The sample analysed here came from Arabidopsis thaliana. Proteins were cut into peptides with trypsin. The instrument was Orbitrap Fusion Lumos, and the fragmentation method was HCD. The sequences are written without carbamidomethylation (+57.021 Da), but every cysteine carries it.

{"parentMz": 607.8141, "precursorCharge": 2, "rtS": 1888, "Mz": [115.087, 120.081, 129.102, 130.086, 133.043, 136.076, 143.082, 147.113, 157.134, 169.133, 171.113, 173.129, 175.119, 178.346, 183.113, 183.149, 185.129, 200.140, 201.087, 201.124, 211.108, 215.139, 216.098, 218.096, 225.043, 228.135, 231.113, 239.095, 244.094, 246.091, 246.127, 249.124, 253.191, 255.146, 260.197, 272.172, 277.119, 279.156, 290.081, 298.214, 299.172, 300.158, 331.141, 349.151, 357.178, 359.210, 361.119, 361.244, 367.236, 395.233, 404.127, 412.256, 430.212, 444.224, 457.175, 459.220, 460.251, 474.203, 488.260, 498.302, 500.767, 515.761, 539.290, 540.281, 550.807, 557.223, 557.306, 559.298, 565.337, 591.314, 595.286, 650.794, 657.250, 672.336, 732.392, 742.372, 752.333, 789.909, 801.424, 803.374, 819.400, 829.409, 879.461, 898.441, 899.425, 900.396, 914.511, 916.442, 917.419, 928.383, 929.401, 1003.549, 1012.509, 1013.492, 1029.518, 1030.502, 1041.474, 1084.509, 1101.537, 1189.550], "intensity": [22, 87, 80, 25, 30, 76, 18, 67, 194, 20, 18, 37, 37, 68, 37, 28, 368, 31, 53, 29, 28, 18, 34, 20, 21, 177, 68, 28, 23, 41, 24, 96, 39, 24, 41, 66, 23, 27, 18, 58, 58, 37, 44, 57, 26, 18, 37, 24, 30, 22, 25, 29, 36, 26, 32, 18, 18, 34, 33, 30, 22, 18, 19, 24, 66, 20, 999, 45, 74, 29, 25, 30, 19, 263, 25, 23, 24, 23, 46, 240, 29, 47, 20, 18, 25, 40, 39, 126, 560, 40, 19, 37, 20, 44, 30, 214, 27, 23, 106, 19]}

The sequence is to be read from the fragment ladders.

The precursor has m/z 607.8141 and charge 2+, which gives a neutral mass of 1213.614 Da.

The y-ion series, read from the C-terminus, with a start of 19.018 (water plus a proton):
y1 175.119: +156.101 = R
y2 272.172: +97.053 = P
y3 359.210: +87.038 = S
y4 460.251: +101.041 = T
y5 557.306: +97.055 = P
y6 672.336: +115.030 = D
y7 803.374: +131.038 = M
y8 917.419: +114.045 = N
y9 1030.502: +113.083 = L/I
y10 1101.537: +71.035 = A
Step from the final y ion to the whole peptide (MH+): 113.08 = L/I

b ladder, read from the N-terminal end, beginning with a proton (1.007):
b2 185.129: +184.122 = a gap that fits A + L/I (order open)
b3 298.214: +113.085 = L/I
b4 412.256: +114.042 = N

The peptide matched here is IAINMDPTSPR; its mass is calculated as 1213.613 Da. These steps cannot tell L from I.

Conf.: firm
Marked peaks: {"a2": 157.134, "y1": 175.119, "b2": 185.129, "IN-CO internal": 200.140, "NM-CO internal": 218.096, "IN internal": 228.135, "NM internal": 246.091, "y2-NH3": 255.146, "y2": 272.172, "y5^2+": 279.156, "b3": 298.214, "AIN internal": 299.172, "y3": 359.210, "NMD internal": 361.119, "b4-NH3": 395.233, "b4": 412.256, "AINM internal": 430.212, "y4": 460.251, "INMD internal": 474.203, "y9^2+": 515.761, "y5-H2O": 539.290, "y5-NH3": 540.281, "y5": 557.306, "y6": 672.336, "y7": 803.374, "y8-NH3": 900.396, "y8": 917.419, "y9": 1030.502, "y10-NH3": 1084.509, "y10": 1101.537}